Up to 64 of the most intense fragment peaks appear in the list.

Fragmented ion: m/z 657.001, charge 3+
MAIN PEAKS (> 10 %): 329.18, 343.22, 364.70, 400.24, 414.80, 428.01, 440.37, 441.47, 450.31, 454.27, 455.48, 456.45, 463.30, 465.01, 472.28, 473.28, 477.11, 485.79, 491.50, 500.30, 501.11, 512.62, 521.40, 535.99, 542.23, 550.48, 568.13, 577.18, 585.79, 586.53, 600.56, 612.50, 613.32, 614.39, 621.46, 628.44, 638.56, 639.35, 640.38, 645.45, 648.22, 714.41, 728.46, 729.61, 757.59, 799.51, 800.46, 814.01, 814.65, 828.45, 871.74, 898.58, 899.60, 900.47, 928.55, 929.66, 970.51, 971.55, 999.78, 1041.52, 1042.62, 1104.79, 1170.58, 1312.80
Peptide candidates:
1. ARVEEENAAAEAAGKEPAR: 0.99
Elemental formula: C80H133N27O31 | Cleavages seen: 13 of 18 | Protein's organism: Acidithiobacillus caldus | Observed mass: 1967.981 Da
What each peak is:
| m/z | ion |
|---|---|
| 343.22 | y3 |
| 400.24 | y8++ |
| 414.80 | b7++ |
| 450.31 | b8++ |
| 454.27 | y4-H2O |
| 465.01 | y9++ |
| 472.28 | y4 |
| 473.28 | y4 isotope |
| 485.79 | b9++ |
| 500.30 | y10++ |
| 521.40 | b10++ |
| 535.99 | y11++ |
| 585.79 | b11++ |
| 600.56 | y5 |
| 612.50 | b12-H2O++ |
| 621.46 | b12++ |
| 628.44 | y13++ |
| 714.41 | b6 |
| 728.46 | y7 |
| 729.61 | y7 isotope |
| 757.59 | y15++ |
| 799.51 | y8 |
| 800.46 | y8 isotope |
| 814.01 | b16++ |
| 828.45 | b7 |
| 871.74 | y17++ |
| 899.60 | b8 |
| 900.47 | b8 isotope |
| 928.55 | y9 |
| 929.66 | y9 isotope |
| 970.51 | b9 |
| 971.55 | b9 isotope |
| 1041.52 | b10 |
| 1042.62 | b10 isotope |
| 1170.58 | b11 |
| 1312.80 | b13 |

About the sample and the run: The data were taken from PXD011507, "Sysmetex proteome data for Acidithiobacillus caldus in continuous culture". The sample analysed here came from Acidithiobacillus caldus. The digesting enzyme was trypsin. Data were collected with CID fragmentation on LTQ Orbitrap Elite. Low-resolution MS/MS; allow 0.5 m/z on fragment masses.